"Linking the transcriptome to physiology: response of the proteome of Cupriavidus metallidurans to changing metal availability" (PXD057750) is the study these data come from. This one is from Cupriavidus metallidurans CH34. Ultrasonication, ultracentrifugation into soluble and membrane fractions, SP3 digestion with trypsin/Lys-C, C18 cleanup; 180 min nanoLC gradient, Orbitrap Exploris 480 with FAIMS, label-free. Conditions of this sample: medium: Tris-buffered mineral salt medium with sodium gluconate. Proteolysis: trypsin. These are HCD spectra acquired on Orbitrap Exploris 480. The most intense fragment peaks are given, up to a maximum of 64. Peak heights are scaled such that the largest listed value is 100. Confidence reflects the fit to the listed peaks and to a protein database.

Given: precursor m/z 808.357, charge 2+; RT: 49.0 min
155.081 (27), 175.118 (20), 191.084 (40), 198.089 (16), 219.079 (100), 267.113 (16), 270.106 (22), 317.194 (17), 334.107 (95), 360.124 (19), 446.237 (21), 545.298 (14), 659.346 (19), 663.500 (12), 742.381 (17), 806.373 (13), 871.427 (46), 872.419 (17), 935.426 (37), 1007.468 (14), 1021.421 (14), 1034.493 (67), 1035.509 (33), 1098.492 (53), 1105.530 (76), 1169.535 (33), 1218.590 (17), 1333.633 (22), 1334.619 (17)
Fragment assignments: 155.081 (b2-64), 175.118 (y1), 191.084 (a2), 219.079 (b2), 270.106 (b3-64), 317.194 (y3), 334.107 (b3), 446.237 (y4), 545.298 (y5), 659.346 (y6), 742.381 (y7-64), 806.373 (y7), 871.427 (y8-64), 935.426 (y8), 1034.493 (y9-64), 1098.492 (y9), 1105.530 (y10-64), 1169.535 (y10), 1333.633 (y12-64)
What it could be:
1) M(ox)ADLAYEM(ox)NVEAAR | 99%
PTMs: oxidation on M1 and oxidation on M8
Monoisotopic mass: 1614.7018 Da
Intensity explained: 81%
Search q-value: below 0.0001
Taxon: Cupriavidus metallidurans
Measured neutral mass: 1614.699 Da